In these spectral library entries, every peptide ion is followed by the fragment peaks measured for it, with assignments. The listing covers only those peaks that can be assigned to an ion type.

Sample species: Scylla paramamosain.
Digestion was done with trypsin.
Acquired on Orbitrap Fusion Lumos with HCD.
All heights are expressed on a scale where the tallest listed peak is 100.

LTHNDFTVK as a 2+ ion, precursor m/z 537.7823
110.071 100 H immonium
120.081 11 F immonium
129.102 30 y1-H2O
130.086 15 y1-NH3
147.113 20 y1
187.144 8 a2
215.139 5 b2
246.181 6 y2
334.187 3 b3-H2O
347.228 3 y3
352.199 3 b3
367.136 7 internal HND
377.145 3 internal NDF
430.717 14 y7++
468.183 3 internal THND
478.193 3 internal NDFT
481.240 4 y8++
494.297 6 y4
514.204 5 internal HNDF
529.274 4 parent-NH3++
581.267 4 b5
609.325 3 y5
723.367 15 y6
728.335 3 b6
811.374 3 b7-H2O
860.426 8 y7
Probability: 99%

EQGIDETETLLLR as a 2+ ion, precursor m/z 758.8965
101.071 6 Q immonium
102.055 15 a1
112.087 5 R-NH3 immonium
143.118 32 internal GI-CO
158.092 12 y1-NH3
171.113 10 internal GI
175.119 68 y1
187.144 6 internal TL-CO
197.128 9 internal TL-H2O
199.181 9 internal LL-CO
201.123 13 internal ID-CO
213.087 12 internal ET-H2O
215.139 9 internal TL
217.082 8 internal DE-CO
227.175 9 internal LL
229.119 6 internal ID
230.114 7 a2
231.098 6 internal ET
240.098 51 b2-H2O
241.082 10 b2-NH3
245.077 11 internal DE
258.108 10 b2
271.177 11 y2-NH3
286.140 10 internal GID
288.203 14 y2
297.119 45 b3-H2O
315.129 12 b3
384.261 8 y3-NH3
401.287 16 y3
514.370 11 y4
615.418 34 y5
744.460 22 y6
845.509 48 y7
956.539 20 y8-H2O
974.551 50 y8
1071.567 12 y9-H2O
1089.578 100 y9
1202.659 10 y10
1259.684 58 y11
Probability: 99%

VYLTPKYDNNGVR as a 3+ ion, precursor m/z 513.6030
112.087 6 R-NH3 immonium
136.076 100 Y immonium
158.092 8 y1-NH3
175.119 46 y1
235.144 37 a2
256.177 7 y2-H2O
263.139 10 b2
274.188 8 y2
331.209 5 y3
428.225 11 y4-NH3
483.242 11 y8++
531.769 25 y9++
559.294 21 y5
582.294 6 y10++
674.321 22 y6
820.357 5 y7-NH3
837.384 70 y7
965.479 23 y8
1062.532 33 y9
Probability: 99%